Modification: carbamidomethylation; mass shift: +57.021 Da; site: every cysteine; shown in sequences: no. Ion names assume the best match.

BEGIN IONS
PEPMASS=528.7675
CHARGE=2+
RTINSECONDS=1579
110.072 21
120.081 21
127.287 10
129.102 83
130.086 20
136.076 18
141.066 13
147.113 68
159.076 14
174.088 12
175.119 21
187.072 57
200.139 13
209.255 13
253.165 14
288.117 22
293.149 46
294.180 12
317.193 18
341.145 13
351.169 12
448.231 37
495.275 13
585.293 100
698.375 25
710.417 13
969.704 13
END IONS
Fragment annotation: 110.072 (imm(H)); 159.076 (a2); 175.119 (y1); 187.072 (b2); 288.117 (b3); 293.149 (y5 2+); 317.193 (y3); 341.145 (b4-H2O); 448.231 (y4); 585.293 (y5); 698.375 (y6)
Sequence: GETALHMAAR (0.99)
Modifications: none
Error: +2.1 ppm
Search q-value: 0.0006
Observed mass: 1055.520 Da
Order not fixed by the main ion series: G1-E2

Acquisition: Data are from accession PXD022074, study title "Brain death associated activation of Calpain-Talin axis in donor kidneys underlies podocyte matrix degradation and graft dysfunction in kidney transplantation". The sample was prepared from Homo sapiens. Sample details: run type: fraction series; material: kidney cortex biopsy, pooled; fraction: gel slice 07. enzyme=trypsin. The peptides were measured on Q Exactive HF.